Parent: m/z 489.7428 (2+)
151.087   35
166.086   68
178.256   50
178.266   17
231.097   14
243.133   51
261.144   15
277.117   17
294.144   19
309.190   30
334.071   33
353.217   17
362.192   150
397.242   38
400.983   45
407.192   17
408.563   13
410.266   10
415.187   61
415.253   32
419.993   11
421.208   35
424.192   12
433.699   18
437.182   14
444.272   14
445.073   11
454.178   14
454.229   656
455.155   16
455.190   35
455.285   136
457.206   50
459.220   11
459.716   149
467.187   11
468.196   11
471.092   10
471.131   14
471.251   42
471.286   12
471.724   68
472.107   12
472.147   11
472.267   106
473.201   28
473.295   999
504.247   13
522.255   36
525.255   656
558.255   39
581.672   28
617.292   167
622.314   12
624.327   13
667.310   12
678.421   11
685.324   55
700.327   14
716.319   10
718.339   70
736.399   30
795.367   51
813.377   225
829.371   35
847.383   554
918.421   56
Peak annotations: 454.229 [b5] | 525.255 [y4] | 847.383 [b8] | 617.292 [b6] | 362.192 [y3] | 718.339 [b7] | 243.133 [y2-H2O] | 829.371 [b8-H2O] | 151.087 [b2-H2O] | 261.144 [y2] | 231.097 [internal TE] | 700.327 [b7-H2O] | 624.327 [y5]
Potential peptides:
* APDAVYTEL - 0.99
Molecular formula: C44H67N9O16
Calculated monoisotopic mass: 977.4706 Da
Error: +0.5 ppm
Species: Homo sapiens
Order not shown by the fragments: A1-A4

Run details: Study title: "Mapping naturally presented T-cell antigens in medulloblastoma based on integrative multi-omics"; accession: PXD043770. The analysed material came from Homo sapiens. Sample conditions: material: brain tumor tissue; clinical group: medulloblastoma; extract: HLA class I immunoprecipitation (W6/32). Data were acquired on peptides that had not been treated with a protease. Measured on Orbitrap Fusion Lumos (CID).